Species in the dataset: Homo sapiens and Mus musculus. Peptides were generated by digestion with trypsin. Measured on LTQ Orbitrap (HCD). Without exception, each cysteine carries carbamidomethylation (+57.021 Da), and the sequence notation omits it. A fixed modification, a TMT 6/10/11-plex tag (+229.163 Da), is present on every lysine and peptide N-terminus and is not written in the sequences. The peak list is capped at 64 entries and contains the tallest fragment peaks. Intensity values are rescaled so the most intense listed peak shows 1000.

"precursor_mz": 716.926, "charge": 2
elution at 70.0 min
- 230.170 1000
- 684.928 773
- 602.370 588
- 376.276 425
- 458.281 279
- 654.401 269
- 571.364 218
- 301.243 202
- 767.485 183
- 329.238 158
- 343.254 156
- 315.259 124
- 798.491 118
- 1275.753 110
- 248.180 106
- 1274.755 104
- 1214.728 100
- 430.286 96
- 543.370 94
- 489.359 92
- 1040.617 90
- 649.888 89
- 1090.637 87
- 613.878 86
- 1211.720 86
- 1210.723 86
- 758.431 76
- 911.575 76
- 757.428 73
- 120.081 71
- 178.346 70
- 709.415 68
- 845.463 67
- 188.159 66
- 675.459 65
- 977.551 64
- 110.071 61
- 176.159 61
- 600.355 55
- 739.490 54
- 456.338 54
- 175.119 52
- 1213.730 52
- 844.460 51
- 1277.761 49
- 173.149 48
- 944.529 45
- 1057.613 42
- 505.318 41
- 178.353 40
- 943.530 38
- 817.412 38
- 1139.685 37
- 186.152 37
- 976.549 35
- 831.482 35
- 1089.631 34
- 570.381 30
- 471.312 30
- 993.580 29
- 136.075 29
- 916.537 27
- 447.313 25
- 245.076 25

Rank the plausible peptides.
VELM[Oxidation]LPEK - 0.98

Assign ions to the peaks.
m/z 376.276: y1 +K
m/z 505.318: y2 +E
m/z 602.370: y3 +P
m/z 329.238: b1 +V
m/z 458.281: b2 +E
m/z 571.364: b3 +L
m/z 831.482: b5 +M[Oxidation]L
m/z 798.491: y5-CH4SO
m/z 845.463: y5-NH3
m/z 911.575: y6-CH4SO
m/z 1040.617: y7-CH4SO
m/z 654.401: b4-CH4SO
m/z 767.485: b5-CH4SO
m/z 993.580: b7-CH4SO
m/z 301.243: a1
m/z 430.286: a2
m/z 543.370: a3
m/z 684.928: precursor-CH4SO++
m/z 230.170: intact tag
Looks chimeric with: ILGEDSVLK, 2+, precursor 716.44. Ions: b2 456.338, y2 489.359, y4 675.459, b5 757.428, b6 844.460, b7 943.530, y7 976.549, y8 1089.631